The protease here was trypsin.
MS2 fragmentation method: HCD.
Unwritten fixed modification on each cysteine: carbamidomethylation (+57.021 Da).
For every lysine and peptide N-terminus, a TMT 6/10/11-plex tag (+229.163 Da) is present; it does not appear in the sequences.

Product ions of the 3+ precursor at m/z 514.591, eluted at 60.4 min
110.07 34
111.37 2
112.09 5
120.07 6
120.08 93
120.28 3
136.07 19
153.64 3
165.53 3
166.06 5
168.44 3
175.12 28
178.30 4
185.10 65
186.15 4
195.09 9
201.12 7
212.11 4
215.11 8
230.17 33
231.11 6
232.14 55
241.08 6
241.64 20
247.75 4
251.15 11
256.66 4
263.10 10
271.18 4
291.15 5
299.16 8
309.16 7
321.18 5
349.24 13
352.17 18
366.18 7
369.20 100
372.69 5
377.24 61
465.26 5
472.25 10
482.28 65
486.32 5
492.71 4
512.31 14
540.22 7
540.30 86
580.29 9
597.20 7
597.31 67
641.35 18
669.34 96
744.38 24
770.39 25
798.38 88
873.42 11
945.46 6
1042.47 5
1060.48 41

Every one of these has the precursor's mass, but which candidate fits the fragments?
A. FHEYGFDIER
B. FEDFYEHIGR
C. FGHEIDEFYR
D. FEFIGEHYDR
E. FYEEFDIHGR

Option: E; peptide: FYEEFDIHGR.

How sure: secure
Peak assignments:
ion	m/z
y1	175.12
y2	232.14
y3	369.20
y3^2	185.10
y4	482.28
y4^2	241.64
y5	597.31
y5^2	299.16
y6	744.38
y6^2	372.69
y7	873.42
b1	377.24
b2	540.30
b3	669.34
b4	798.38
b5	945.46
b6	1060.48
y2-NH3	215.11
y3-NH3	352.17
b6-H2O	1042.47
a1	349.24
a2	512.31
a3	641.35
a4	770.39
internal HG	195.09
internal IH	251.15
internal FD	263.10
internal DIH	366.18
imm. H	110.07
imm. R-NH3	112.09
imm. F	120.08
imm. Y	136.07
tag ion	230.17